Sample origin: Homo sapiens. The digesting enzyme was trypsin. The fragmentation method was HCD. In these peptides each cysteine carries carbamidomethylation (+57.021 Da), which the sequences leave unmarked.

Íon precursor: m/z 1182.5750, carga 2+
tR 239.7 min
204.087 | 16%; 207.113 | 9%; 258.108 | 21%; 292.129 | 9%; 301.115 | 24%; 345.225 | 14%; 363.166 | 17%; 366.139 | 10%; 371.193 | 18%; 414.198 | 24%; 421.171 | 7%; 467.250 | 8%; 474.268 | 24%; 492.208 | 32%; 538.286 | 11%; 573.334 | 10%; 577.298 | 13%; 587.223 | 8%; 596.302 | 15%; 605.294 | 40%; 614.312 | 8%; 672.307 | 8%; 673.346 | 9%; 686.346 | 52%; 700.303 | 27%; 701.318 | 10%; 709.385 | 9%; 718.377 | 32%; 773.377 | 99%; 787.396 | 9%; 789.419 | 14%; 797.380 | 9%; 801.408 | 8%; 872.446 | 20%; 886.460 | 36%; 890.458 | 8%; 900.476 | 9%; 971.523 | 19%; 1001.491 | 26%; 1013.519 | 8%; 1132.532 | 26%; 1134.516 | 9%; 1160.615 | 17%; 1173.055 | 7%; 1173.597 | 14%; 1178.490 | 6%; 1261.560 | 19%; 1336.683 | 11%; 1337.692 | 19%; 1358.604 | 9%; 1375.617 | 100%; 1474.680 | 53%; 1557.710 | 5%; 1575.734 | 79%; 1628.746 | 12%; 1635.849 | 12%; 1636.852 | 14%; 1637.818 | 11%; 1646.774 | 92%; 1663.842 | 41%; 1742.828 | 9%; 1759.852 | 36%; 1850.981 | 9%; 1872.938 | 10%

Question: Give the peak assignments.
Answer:
mz,ion
1375.617,y12
773.377,y7
1646.774,y15
1575.734,y14
1474.680,y13
686.346,y6
605.294,b5
1759.852,y16
886.460,y8
492.208,b4
718.377,b6
1001.491,y9
1132.532,y10
474.268,y4
258.108,int(QE)
872.446,b8-H2O
971.523,b9-H2O
371.193,int(QEL)
363.166,b3
789.419,b7
345.225,y3
577.298,a5
1628.746,y15-H2O
1872.938,y17
207.113,a2
1742.828,y16-NH3
292.129,int(YQ)
890.458,b8
421.171,int(YQE)
1557.710,y14-H2O

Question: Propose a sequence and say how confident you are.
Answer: AYQELLATVNEMDISPDEAVR
How sure: confident